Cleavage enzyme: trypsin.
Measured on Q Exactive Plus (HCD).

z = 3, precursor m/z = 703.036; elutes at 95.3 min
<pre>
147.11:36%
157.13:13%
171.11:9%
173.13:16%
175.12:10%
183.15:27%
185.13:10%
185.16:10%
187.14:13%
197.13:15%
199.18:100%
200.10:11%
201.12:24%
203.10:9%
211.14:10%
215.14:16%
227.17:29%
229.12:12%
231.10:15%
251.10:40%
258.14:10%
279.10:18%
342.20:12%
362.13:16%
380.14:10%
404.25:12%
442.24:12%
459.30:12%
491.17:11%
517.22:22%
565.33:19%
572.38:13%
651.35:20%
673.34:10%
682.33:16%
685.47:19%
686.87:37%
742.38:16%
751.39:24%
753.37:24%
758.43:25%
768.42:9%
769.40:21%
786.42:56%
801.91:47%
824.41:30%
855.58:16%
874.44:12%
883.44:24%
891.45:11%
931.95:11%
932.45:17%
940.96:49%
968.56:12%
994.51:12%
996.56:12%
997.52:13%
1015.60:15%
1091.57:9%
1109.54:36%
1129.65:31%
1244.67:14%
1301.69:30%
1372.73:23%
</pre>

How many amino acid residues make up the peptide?
19 amino acid residues.

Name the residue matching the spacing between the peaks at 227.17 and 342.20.
Gap: 115.03 | Match: aspartate (D) | Residue mass: 115.03

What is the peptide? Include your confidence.
LLDYTEAGDNC(cam)GLLLRGVK
Confidence: near certain, 99%

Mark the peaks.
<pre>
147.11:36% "y1"
157.13:13% "?"
171.11:9% "int GL"
173.13:16% "?"
175.12:10% "?"
183.15:27% "?"
185.13:10% "?"
185.16:10% "?"
187.14:13% "?"
197.13:15% "?"
199.18:100% "a2"
200.10:11% "?"
201.12:24% "int LD-CO"
203.10:9% "int TE-CO"
211.14:10% "?"
215.14:16% "?"
227.17:29% "b2"
229.12:12% "int LD"
231.10:15% "int TE"
251.10:40% "int DY-CO"
258.14:10% "?"
279.10:18% "int DY"
342.20:12% "b3"
362.13:16% "int DYT-H2O"
380.14:10% "int DYT"
404.25:12% "?"
442.24:12% "?"
459.30:12% "y4"
491.17:11% "?"
517.22:22% "?"
565.33:19% "y10²⁺"
572.38:13% "y5"
651.35:20% "y12²⁺"
673.34:10% "?"
682.33:16% "?"
685.47:19% "y6"
686.87:37% "y13²⁺"
742.38:16% "y14-H2O²⁺"
751.39:24% "y14²⁺"
753.37:24% "?"
758.43:25% "?"
768.42:9% "?"
769.40:21% "?"
786.42:56% "?"
801.91:47% "y15²⁺"
824.41:30% "?"
855.58:16% "y8"
874.44:12% "y16-H2O²⁺"
883.44:24% "y16²⁺"
891.45:11% "?"
931.95:11% "y17-H2O²⁺"
932.45:17% "y17-NH3²⁺"
940.96:49% "y17²⁺"
968.56:12% "?"
994.51:12% "?"
996.56:12% "?"
997.52:13% "?"
1015.60:15% "y9"
1091.57:9% "?"
1109.54:36% "?"
1129.65:31% "y10"
1244.67:14% "y11"
1301.69:30% "y12"
1372.73:23% "y13"
</pre>

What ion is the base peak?
What appears at m/z 199.18 is a2, namely the first 2 residues (LL), charge 1+, minus CO.

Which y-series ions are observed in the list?
y1, y4, y5, y6, y8, y9, y10, y11, y12, y13, y14, y15, y16 and y17.

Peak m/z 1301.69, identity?
Ion: y12. m/z: 1301.69. Corresponds to the last 12 residues (GDNCGLLLRGVK), charge 1+.

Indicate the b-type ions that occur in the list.
b2 and b3.